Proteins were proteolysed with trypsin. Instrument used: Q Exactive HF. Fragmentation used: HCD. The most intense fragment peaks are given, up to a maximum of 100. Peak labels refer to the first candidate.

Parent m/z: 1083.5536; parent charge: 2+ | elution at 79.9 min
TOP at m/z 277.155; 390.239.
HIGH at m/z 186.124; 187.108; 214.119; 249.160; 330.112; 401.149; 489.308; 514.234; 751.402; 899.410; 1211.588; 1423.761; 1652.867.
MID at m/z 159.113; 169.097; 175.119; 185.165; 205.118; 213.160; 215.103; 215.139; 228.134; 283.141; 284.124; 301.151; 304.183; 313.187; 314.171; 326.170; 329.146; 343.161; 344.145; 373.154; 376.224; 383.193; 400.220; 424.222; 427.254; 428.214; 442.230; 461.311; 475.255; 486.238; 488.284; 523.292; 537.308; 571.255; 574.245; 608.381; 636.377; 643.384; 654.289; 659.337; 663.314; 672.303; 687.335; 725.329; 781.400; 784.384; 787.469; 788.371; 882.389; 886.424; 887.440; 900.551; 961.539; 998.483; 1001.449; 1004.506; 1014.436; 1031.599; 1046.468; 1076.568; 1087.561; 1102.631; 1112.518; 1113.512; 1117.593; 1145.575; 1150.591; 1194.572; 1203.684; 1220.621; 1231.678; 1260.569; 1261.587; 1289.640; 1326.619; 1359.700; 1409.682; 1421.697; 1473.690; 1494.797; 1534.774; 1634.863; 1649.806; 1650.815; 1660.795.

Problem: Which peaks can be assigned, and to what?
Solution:
* 175.119 = y1 +R
* 488.284 = y4 +ALE
* 787.469 = y7 +SVL
* 900.551 = y8 +L
* 1031.599 = y9 +M
* 1102.631 = y10 +A
* 1203.684 = y11 +T
* 1423.761 = y13 +GY
* 1494.797 = y14 +A
* 1652.867 = y16 +GT
* 330.112 = b3 +(pyro)-QAM(ox)
* 401.149 = b4 +A
* 514.234 = b5 +I
* 571.255 = b6 +G
* 672.303 = b7 +T
* 400.220 = y3-NH3
* 1634.863 = y16-H2O
* 654.289 = b7-H2O
* 725.329 = b8-H2O
* 1046.468 = b11-H2O
* 1660.795 = b17-H2O
* 373.154 = a4
* 486.238 = a5
* 314.171 = internal ALE
* 427.254 = internal LALE

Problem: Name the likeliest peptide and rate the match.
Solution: (pyro)-QAM(ox)AIGTAGYTAMLSVLALER
Match probability: 0.99

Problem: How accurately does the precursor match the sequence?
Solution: Expected m/z 1083.5503; deviation +3.0 ppm.